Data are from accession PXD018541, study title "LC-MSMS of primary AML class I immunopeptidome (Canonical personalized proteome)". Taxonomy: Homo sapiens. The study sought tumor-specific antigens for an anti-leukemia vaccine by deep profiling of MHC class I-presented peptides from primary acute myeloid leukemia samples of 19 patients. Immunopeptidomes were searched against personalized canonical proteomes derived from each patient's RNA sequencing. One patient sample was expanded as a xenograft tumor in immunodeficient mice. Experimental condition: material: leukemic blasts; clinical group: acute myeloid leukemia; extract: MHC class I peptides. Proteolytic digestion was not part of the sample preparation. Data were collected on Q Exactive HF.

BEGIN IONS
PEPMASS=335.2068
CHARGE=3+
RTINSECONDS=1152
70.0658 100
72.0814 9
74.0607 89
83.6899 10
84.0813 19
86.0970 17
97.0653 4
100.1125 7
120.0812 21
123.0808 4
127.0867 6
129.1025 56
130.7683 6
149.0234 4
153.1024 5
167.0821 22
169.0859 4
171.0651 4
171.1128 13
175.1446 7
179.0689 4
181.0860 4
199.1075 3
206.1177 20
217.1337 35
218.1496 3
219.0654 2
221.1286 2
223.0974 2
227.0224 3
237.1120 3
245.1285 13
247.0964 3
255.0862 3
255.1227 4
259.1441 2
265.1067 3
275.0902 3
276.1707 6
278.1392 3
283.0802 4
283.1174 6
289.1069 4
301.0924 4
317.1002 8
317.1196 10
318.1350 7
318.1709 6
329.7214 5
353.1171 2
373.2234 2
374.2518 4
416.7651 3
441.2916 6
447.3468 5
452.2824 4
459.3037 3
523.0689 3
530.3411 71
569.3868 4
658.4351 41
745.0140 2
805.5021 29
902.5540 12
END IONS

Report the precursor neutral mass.
The value is 1002.599 Da, the product of (m/z − 1.00728) and 3.

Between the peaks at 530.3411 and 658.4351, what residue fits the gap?
Peak-to-peak difference 128.0940; matches lysine (K), residue mass 128.0950.

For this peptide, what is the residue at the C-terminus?
It is alanine (A).

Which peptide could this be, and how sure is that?
TPFKGVRKA
Assignment confidence: 0.99

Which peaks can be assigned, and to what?
70.0658 Imm-P, 74.0607 a1, 530.3411 y5, 658.4351 y6, 217.1337 int(PF-CO), 805.5021 y7, 120.0812 Imm-F, 84.0813 Imm-K-NH3, 245.1285 int(PF), 171.1128 a2, 902.5540 y8, 72.0814 Imm-V, 276.1707 int(FK), 441.2916 int(KGVR), 329.7214 y6++, 374.2518 y3, 199.1075 b2, 218.1496 y2, 373.2234 int(PFK)

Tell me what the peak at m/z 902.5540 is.
At m/z 902.5540: y8, corresponding to the last 8 residues (PFKGVRKA), charge 1+.